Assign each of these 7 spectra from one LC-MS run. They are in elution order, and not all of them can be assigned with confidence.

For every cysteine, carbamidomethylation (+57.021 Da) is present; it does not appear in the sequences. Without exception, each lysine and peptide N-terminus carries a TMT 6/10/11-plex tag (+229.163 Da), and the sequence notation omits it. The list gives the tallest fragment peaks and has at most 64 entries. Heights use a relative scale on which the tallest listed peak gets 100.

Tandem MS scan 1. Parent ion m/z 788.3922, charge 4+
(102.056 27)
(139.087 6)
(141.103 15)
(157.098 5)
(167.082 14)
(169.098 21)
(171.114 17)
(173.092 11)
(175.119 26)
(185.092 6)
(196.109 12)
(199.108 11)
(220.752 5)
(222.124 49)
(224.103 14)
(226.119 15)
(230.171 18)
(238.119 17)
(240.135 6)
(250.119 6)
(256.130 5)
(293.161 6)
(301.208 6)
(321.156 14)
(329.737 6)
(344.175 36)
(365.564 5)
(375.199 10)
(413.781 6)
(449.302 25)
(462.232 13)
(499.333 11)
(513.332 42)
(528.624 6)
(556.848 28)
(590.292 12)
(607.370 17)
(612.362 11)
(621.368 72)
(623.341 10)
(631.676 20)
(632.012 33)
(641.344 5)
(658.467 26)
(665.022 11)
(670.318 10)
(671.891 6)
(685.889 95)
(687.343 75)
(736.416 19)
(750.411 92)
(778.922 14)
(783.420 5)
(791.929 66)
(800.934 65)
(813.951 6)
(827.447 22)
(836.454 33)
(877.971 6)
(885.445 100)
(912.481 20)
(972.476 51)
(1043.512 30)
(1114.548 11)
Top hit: AKPAAQSEEETATS[Phospho]PAASPTPQSAER (low) / AKPAAQSEEETAT[Phospho]SPAASPTPQSAER (very low) / AKPAAQSEEET[Phospho]ATSPAASPTPQSAER (very low)
Protein: Eukaryotic translation initiation factor 3 subunit B (Eif3b, Q8JZQ9)
Explained peaks for the leading candidate:
(102.056 27) (immonium E)
(139.087 6) (none)
(141.103 15) (int(PA-CO))
(157.098 5) (int(SP-CO))
(167.082 14) (int(SP-H2O))
(169.098 21) (int(PA))
(171.114 17) (int(PT-CO))
(173.092 11) (int(TA))
(175.119 26) (y1+)
(185.092 6) (int(SP))
(196.109 12) (none)
(199.108 11) (int(PT))
(220.752 5) (none)
(222.124 49) (none)
(224.103 14) (none)
(226.119 15) (int(PQ))
(230.171 18) (tag ion)
(238.119 17) (int(ASP-H2O))
(240.135 6) (int(PAA))
(250.119 6) (none)
(256.130 5) (int(ASP))
(293.161 6) (none)
(301.208 6) (b1+)
(321.156 14) (none)
(329.737 6) (b2++)
(344.175 36) (y6++)
(365.564 5) (none)
(375.199 10) (y3+)
(413.781 6) (b4++)
(449.302 25) (b5++)
(462.232 13) (y4+)
(499.333 11) (none)
(513.332 42) (b6++)
(528.624 6) (none)
(556.848 28) (b7++)
(590.292 12) (y5+)
(607.370 17) (none)
(612.362 11) (b8-H2O++)
(621.368 72) (b8++)
(623.341 10) (none)
(631.676 20) (none)
(632.012 33) (none)
(641.344 5) (none)
(658.467 26) (b2+)
(665.022 11) (none)
(670.318 10) (y6-NH3+)
(671.891 6) (none)
(685.889 95) (b9++)
(687.343 75) (y6+)
(736.416 19) (none)
(750.411 92) (b10++)
(778.922 14) (none)
(783.420 5) (none)
(791.929 66) (b11-H2O++)
(800.934 65) (b11++)
(813.951 6) (none)
(827.447 22) (b12-H2O++)
(836.454 33) (b12++)
(877.971 6) (b13-H2O++)
(885.445 100) (y8+)
(912.481 20) (none)
(972.476 51) (y9+)
(1043.512 30) (y10+)
(1114.548 11) (y11+)

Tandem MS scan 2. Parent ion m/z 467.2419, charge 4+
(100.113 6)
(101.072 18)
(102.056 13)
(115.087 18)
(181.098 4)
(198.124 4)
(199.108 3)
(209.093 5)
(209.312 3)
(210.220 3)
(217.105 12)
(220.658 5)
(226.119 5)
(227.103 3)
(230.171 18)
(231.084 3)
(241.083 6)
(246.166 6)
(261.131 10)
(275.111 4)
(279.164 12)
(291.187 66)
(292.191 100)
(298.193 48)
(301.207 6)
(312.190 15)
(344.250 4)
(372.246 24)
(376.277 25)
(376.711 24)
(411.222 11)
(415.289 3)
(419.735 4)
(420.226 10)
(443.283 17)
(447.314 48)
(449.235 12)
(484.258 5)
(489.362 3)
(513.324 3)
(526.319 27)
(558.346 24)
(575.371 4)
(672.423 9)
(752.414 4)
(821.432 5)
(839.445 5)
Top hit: AAAT[Phospho]PESQEPQAK (high)
Formula: C71[13C]8H131N18[15N]2O29P; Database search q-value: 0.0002; Protein: MARCKS-related protein (Marcksl1, P28667)
Explained peaks:
(100.113 6) (none)
(101.072 18) (immonium Q)
(102.056 13) (immonium E)
(115.087 18) (none)
(181.098 4) (none)
(198.124 4) (none)
(199.108 3) (none)
(209.093 5) (none)
(209.312 3) (none)
(210.220 3) (none)
(217.105 12) (none)
(220.658 5) (none)
(226.119 5) (none)
(227.103 3) (none)
(230.171 18) (tag ion)
(231.084 3) (none)
(241.083 6) (none)
(246.166 6) (none)
(261.131 10) (none)
(275.111 4) (none)
(279.164 12) (none)
(291.187 66) (none)
(292.191 100) (none)
(298.193 48) (none)
(301.207 6) (b1+)
(312.190 15) (none)
(344.250 4) (a2+)
(372.246 24) (b2+)
(376.277 25) (y1+)
(376.711 24) (none)
(411.222 11) (none)
(415.289 3) (a3+)
(419.735 4) (none)
(420.226 10) (none)
(443.283 17) (b3+)
(447.314 48) (y2+)
(449.235 12) (none)
(484.258 5) (none)
(489.362 3) (none)
(513.324 3) (none)
(526.319 27) (b4-H3PO4+)
(558.346 24) (y3-NH3+)
(575.371 4) (y3+)
(672.423 9) (y4+)
(752.414 4) (b6-H3PO4+)
(821.432 5) (none)
(839.445 5) (b7-H3PO4+)

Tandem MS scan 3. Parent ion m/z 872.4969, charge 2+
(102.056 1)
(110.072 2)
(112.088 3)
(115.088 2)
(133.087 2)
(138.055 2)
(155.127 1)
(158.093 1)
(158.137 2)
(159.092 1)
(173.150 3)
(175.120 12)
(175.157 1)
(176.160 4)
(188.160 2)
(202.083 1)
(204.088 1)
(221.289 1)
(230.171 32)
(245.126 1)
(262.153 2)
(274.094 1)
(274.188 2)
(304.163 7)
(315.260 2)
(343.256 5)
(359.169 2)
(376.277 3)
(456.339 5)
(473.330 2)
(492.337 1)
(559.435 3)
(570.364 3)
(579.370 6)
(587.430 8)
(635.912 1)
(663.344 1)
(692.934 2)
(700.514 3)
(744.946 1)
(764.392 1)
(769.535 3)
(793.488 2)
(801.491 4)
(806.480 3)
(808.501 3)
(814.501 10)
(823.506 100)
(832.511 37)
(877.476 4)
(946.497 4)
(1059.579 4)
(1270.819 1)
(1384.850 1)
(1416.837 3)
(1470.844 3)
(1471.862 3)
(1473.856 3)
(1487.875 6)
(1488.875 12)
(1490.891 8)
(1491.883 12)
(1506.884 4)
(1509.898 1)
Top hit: KLS[Phospho]LTSSLNSR (high)
Formula: C66[13C]8H133N18[15N]2O25P; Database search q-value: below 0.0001; Protein: Ras-specific guanine nucleotide-releasing factor 2 (Rasgrf2, P70392)
Explained peaks:
(102.056 1) (none)
(110.072 2) (none)
(112.088 3) (immonium R-NH3)
(115.088 2) (none)
(133.087 2) (none)
(138.055 2) (none)
(155.127 1) (none)
(158.093 1) (y1-NH3+)
(158.137 2) (none)
(159.092 1) (none)
(173.150 3) (none)
(175.120 12) (y1+)
(175.157 1) (none)
(176.160 4) (none)
(188.160 2) (none)
(202.083 1) (int(NS))
(204.088 1) (none)
(221.289 1) (none)
(230.171 32) (tag ion)
(245.126 1) (y2-NH3+)
(262.153 2) (y2+)
(274.094 1) (none)
(274.188 2) (none)
(304.163 7) (none)
(315.260 2) (none)
(343.256 5) (none)
(359.169 2) (y3-NH3+)
(376.277 3) (none)
(456.339 5) (none)
(473.330 2) (none)
(492.337 1) (b5-H3PO4++)
(559.435 3) (a1+)
(570.364 3) (none)
(579.370 6) (b7-H3PO4++)
(587.430 8) (b1+)
(635.912 1) (b8-H3PO4++)
(663.344 1) (y6+)
(692.934 2) (b9-H3PO4++)
(700.514 3) (b2+)
(744.946 1) (none)
(764.392 1) (y7+)
(769.535 3) (b3-H3PO4+)
(793.488 2) (none)
(801.491 4) (none)
(806.480 3) (none)
(808.501 3) (none)
(814.501 10) (none)
(823.506 100) (precursor-H3PO4++)
(832.511 37) (none)
(877.476 4) (y8+)
(946.497 4) (y9-H3PO4+)
(1059.579 4) (y10-H3PO4+)
(1270.819 1) (b8-H3PO4+)
(1384.850 1) (b9-H3PO4+)
(1416.837 3) (none)
(1470.844 3) (none)
(1471.862 3) (none)
(1473.856 3) (none)
(1487.875 6) (none)
(1488.875 12) (none)
(1490.891 8) (none)
(1491.883 12) (none)
(1506.884 4) (none)
(1509.898 1) (none)

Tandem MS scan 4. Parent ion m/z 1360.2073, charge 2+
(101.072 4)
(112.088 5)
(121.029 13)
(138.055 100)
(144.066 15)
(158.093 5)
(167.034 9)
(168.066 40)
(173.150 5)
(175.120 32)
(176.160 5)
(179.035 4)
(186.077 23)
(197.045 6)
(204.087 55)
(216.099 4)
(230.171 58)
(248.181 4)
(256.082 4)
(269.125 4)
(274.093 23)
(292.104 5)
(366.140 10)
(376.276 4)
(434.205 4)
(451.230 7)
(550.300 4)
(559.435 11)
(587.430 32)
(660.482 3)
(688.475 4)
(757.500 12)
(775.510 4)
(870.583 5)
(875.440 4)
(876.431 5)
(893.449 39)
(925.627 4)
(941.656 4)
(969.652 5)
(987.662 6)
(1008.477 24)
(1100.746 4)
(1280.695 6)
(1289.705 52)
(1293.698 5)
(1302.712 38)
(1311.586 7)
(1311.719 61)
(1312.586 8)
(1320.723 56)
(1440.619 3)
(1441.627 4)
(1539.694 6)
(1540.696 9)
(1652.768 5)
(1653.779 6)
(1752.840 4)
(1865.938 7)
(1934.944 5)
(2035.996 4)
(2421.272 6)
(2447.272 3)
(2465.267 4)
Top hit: KTS[Phospho]LVIVESTDDQSQVFER (fairly high)
Formula: C109[13C]8H194N27[15N]2O42P; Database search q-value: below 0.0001; Protein: Ankyrin-2 (Ank2, Q8C8R3)
Explained peaks:
(101.072 4) (immonium Q)
(112.088 5) (immonium R-NH3)
(121.029 13) (none)
(138.055 100) (none)
(144.066 15) (none)
(158.093 5) (y1-NH3+)
(167.034 9) (none)
(168.066 40) (none)
(173.150 5) (none)
(175.120 32) (y1+)
(176.160 5) (none)
(179.035 4) (none)
(186.077 23) (none)
(197.045 6) (none)
(204.087 55) (none)
(216.099 4) (none)
(230.171 58) (tag ion)
(248.181 4) (none)
(256.082 4) (none)
(269.125 4) (none)
(274.093 23) (none)
(292.104 5) (none)
(366.140 10) (none)
(376.276 4) (none)
(434.205 4) (y3-NH3+)
(451.230 7) (y3+)
(550.300 4) (y4+)
(559.435 11) (a1+)
(587.430 32) (b1+)
(660.482 3) (a2+)
(688.475 4) (b2+)
(757.500 12) (b3-H3PO4+)
(775.510 4) (none)
(870.583 5) (b4-H3PO4+)
(875.440 4) (y7-H2O+)
(876.431 5) (y15++)
(893.449 39) (y7+)
(925.627 4) (none)
(941.656 4) (none)
(969.652 5) (b5-H3PO4+)
(987.662 6) (none)
(1008.477 24) (y8+)
(1100.746 4) (none)
(1280.695 6) (none)
(1289.705 52) (none)
(1293.698 5) (none)
(1302.712 38) (none)
(1311.586 7) (y11+)
(1311.719 61) (none)
(1312.586 8) (y11+ iso1)
(1320.723 56) (none)
(1440.619 3) (y12+)
(1441.627 4) (y12+ iso1)
(1539.694 6) (y13+)
(1540.696 9) (y13+ iso1)
(1652.768 5) (y14+)
(1653.779 6) (y14+ iso1)
(1752.840 4) (none)
(1865.938 7) (none)
(1934.944 5) (none)
(2035.996 4) (none)
(2421.272 6) (none)
(2447.272 3) (none)
(2465.267 4) (none)

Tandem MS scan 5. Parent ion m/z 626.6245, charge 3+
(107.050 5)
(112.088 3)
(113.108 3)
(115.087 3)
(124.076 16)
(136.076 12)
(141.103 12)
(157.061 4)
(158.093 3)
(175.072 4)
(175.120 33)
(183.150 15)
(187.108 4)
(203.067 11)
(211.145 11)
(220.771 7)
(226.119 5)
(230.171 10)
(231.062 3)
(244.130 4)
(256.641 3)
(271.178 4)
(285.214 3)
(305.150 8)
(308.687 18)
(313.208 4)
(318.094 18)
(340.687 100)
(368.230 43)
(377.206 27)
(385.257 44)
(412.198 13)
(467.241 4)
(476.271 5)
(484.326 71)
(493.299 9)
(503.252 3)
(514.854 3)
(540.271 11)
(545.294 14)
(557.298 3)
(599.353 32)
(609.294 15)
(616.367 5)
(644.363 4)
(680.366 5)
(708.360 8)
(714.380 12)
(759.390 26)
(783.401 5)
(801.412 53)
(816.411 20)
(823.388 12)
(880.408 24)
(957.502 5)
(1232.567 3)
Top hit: M[Oxidation]YS[Phospho]VDGVSDDVPIR (high)
Formula: C74[13C]4H126N18[15N]O30PS; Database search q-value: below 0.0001; Protein: NMDA receptor synaptonuclear signaling and neuronal migration factor (Nsmf, Q99NF2)
Explained peaks:
(107.050 5) (none)
(112.088 3) (immonium R-NH3)
(113.108 3) (none)
(115.087 3) (none)
(124.076 16) (none)
(136.076 12) (immonium Y)
(141.103 12) (none)
(157.061 4) (none)
(158.093 3) (y1-NH3+)
(175.072 4) (int(SD-CO))
(175.120 33) (y1+)
(183.150 15) (int(PI-CO))
(187.108 4) (int(VS))
(203.067 11) (int(SD))
(211.145 11) (int(PI))
(220.771 7) (none)
(226.119 5) (int(GVS-H2O))
(230.171 10) (tag ion)
(231.062 3) (int(DD))
(244.130 4) (int(GVS))
(256.641 3) (none)
(271.178 4) (y2-NH3+)
(285.214 3) (none)
(305.150 8) (none)
(308.687 18) (none)
(313.208 4) (none)
(318.094 18) (int(SDD))
(340.687 100) (none)
(368.230 43) (y3-NH3+)
(377.206 27) (b1+)
(385.257 44) (y3+)
(412.198 13) (none)
(467.241 4) (none)
(476.271 5) (b2-CH4SO+)
(484.326 71) (y4+)
(493.299 9) (none)
(503.252 3) (none)
(514.854 3) (none)
(540.271 11) (b2+)
(545.294 14) (none)
(557.298 3) (none)
(599.353 32) (y5+)
(609.294 15) (b3-H3PO4+)
(616.367 5) (none)
(644.363 4) (none)
(680.366 5) (none)
(708.360 8) (b4-H3PO4+)
(714.380 12) (y6+)
(759.390 26) (none)
(783.401 5) (y7-H2O+)
(801.412 53) (y7+)
(816.411 20) (none)
(823.388 12) (b5-H3PO4+)
(880.408 24) (b6-H3PO4+)
(957.502 5) (y9+)
(1232.567 3) (none)

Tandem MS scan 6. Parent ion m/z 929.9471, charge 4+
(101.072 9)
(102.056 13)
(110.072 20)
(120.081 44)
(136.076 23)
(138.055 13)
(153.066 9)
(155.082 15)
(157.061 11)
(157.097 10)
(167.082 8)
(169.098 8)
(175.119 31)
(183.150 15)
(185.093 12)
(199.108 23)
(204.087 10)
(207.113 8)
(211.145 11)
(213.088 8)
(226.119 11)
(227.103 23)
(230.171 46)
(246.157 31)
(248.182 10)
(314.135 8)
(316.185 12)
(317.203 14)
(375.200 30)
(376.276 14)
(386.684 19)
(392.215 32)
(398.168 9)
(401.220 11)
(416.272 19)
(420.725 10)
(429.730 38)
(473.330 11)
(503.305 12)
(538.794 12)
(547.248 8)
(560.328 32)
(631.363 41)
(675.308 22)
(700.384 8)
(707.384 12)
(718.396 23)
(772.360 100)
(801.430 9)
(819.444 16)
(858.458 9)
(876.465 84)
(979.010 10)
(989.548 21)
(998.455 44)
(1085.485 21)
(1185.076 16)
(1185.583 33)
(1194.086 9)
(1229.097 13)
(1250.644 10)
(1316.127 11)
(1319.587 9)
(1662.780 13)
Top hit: SVSGASTGLSSSPLSSPRS[Phospho]PVFSFSPEPGAGDEAR (low) / SVSGASTGLSSSPLSS[Phospho]PRSPVFSFSPEPGAGDEAR (very low) / SVSGASTGLSSSPLS[Phospho]SPRSPVFSFSPEPGAGDEAR (very low) / SVSGASTGLSSS[Phospho]PLSSPRSPVFSFSPEPGAGDEAR (very low)
Protein: Serine/threonine-protein kinase BRSK1 (Brsk1, Q5RJI5)
Explained peaks for the leading candidate:
(101.072 9) (none)
(102.056 13) (immonium E)
(110.072 20) (none)
(120.081 44) (immonium F)
(136.076 23) (none)
(138.055 13) (none)
(153.066 9) (none)
(155.082 15) (int(PG))
(157.061 11) (none)
(157.097 10) (int(SP-CO))
(167.082 8) (int(SP-H2O))
(169.098 8) (none)
(175.119 31) (y1+)
(183.150 15) (int(PL-CO))
(185.093 12) (int(SP))
(199.108 23) (int(PE-CO))
(204.087 10) (none)
(207.113 8) (none)
(211.145 11) (int(PL))
(213.088 8) (none)
(226.119 11) (int(PGA))
(227.103 23) (int(PE))
(230.171 46) (tag ion)
(246.157 31) (y2+)
(248.182 10) (none)
(314.135 8) (int(SPE))
(316.185 12) (none)
(317.203 14) (b1+)
(375.200 30) (y3+)
(376.276 14) (none)
(386.684 19) (y8++)
(392.215 32) (none)
(398.168 9) (int(PGAGD))
(401.220 11) (none)
(416.272 19) (b2+)
(420.725 10) (none)
(429.730 38) (none)
(473.330 11) (none)
(503.305 12) (b3+)
(538.794 12) (none)
(547.248 8) (y5+)
(560.328 32) (b4+)
(631.363 41) (b5+)
(675.308 22) (y7+)
(700.384 8) (b6-H2O+)
(707.384 12) (none)
(718.396 23) (b6+)
(772.360 100) (y8+)
(801.430 9) (b7-H2O+)
(819.444 16) (b7+)
(858.458 9) (b8-H2O+)
(876.465 84) (b8+)
(979.010 10) (b19-H3PO4++)
(989.548 21) (b9+)
(998.455 44) (y10+)
(1085.485 21) (y11+)
(1185.076 16) (y23-H3PO4++)
(1185.583 33) (y23-H3PO4++ iso1)
(1194.086 9) (none)
(1229.097 13) (none)
(1250.644 10) (b12+)
(1316.127 11) (none)
(1319.587 9) (y13+)
(1662.780 13) (y16+)

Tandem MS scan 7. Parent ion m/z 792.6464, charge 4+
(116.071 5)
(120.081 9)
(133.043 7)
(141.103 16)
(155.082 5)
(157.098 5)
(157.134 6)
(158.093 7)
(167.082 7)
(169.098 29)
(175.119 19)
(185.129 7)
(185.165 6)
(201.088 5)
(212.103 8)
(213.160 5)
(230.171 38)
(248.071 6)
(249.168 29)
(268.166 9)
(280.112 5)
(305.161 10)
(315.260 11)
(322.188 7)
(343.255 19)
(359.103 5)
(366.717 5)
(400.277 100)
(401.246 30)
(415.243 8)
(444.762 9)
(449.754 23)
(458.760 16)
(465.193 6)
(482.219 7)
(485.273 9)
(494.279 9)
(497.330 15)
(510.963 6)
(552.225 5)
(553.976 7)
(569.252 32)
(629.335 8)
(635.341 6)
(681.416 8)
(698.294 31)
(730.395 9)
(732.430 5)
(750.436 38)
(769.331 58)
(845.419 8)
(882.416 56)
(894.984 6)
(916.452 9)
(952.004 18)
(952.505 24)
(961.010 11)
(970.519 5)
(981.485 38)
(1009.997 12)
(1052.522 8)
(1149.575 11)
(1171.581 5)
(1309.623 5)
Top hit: LGPPSS[Phospho]PSAADKEENPAVLAESCFR (fairly high) / LGPPSSPS[Phospho]AADKEENPAVLAESCFR (very low)
Formula: C128[13C]8H218N33[15N]2O47PS; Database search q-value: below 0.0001; Protein: Protein EFR3 homolog A (Efr3a, Q8BG67)
Explained peaks for the leading candidate:
(116.071 5) (none)
(120.081 9) (immonium F)
(133.043 7) (immonium C(cam))
(141.103 16) (int(PA-CO))
(155.082 5) (int(GP))
(157.098 5) (none)
(157.134 6) (int(LA-CO))
(158.093 7) (y1-NH3+)
(167.082 7) (none)
(169.098 29) (int(PA))
(175.119 19) (y1+)
(185.129 7) (int(LA))
(185.165 6) (int(VL-CO))
(201.088 5) (int(AE))
(212.103 8) (int(NP))
(213.160 5) (int(VL))
(230.171 38) (tag ion)
(248.071 6) (int(SC))
(249.168 29) (none)
(268.166 9) (int(PAV))
(280.112 5) (none)
(305.161 10) (y2-NH3+)
(315.260 11) (a1+)
(322.188 7) (y2+)
(343.255 19) (b1+)
(359.103 5) (none)
(366.717 5) (none)
(400.277 100) (b2+)
(401.246 30) (none)
(415.243 8) (none)
(444.762 9) (none)
(449.754 23) (none)
(458.760 16) (none)
(465.193 6) (y3-NH3+)
(482.219 7) (y3+)
(485.273 9) (none)
(494.279 9) (none)
(497.330 15) (b3+)
(510.963 6) (none)
(552.225 5) (y4-NH3+)
(553.976 7) (none)
(569.252 32) (y4+)
(629.335 8) (none)
(635.341 6) (none)
(681.416 8) (b5+)
(698.294 31) (y5+)
(730.395 9) (int(KEEN))
(732.430 5) (none)
(750.436 38) (b6-H3PO4+)
(769.331 58) (y6+)
(845.419 8) (none)
(882.416 56) (y7+)
(894.984 6) (none)
(916.452 9) (none)
(952.004 18) (none)
(952.505 24) (none)
(961.010 11) (b15-H3PO4++)
(970.519 5) (none)
(981.485 38) (y8+)
(1009.997 12) (b15++)
(1052.522 8) (y9+)
(1149.575 11) (y10+)
(1171.581 5) (none)
(1309.623 5) (none)

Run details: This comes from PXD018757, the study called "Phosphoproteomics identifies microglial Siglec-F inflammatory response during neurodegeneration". Source species: Mus musculus. The sample was digested using trypsin. Fragmentation used: HCD.